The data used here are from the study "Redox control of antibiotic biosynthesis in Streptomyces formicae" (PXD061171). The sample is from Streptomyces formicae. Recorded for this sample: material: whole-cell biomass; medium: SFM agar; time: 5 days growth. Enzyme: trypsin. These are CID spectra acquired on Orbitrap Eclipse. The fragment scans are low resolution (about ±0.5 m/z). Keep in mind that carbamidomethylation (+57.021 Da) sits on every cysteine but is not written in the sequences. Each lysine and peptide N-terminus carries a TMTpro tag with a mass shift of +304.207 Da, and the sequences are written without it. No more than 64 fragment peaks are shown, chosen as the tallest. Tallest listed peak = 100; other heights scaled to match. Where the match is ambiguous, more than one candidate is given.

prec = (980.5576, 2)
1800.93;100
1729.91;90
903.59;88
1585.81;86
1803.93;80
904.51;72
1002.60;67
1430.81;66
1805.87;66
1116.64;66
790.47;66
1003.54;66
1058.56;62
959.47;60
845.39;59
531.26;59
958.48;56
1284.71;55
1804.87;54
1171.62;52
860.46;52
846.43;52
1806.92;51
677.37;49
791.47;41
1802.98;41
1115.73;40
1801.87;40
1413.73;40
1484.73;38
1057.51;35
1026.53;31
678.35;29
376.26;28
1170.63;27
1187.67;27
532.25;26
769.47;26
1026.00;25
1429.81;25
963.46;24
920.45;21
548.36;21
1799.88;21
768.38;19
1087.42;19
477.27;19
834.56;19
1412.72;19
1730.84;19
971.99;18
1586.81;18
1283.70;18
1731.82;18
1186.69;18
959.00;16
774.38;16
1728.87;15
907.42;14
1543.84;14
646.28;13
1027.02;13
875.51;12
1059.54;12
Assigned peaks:
531.26: y_5
646.28: y_6 +D
774.38: y_7 +Q
845.39: y_8 +A
958.48: y_9 +I
1057.51: y_10 +V
1170.63: y_11 +L
1283.70: y_12 +L
1412.72: y_13 +E
376.26: b_1 +A
477.27: b_2 +T
548.36: b_3 +A
677.37: b_4 +E
790.47: b_5 +L
903.59: b_6 +L
1002.60: b_7 +V
1115.73: b_8 +I
1186.69: b_9 +A
1429.81: b_11 +QD
1728.87: b_14 +LAD
875.51: a_6
532.25: y_5 13C
791.47: b_5 13C
Best match: ATAELLVIAQDLADGR - secure
Mass error: +2.3 ppm
Share of listed intensity explained: 33%
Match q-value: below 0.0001
Protein: Uncharacterized protein (KY5_6286, A0A291QIJ6)
Residues: 637-652
Species: Streptomyces formicae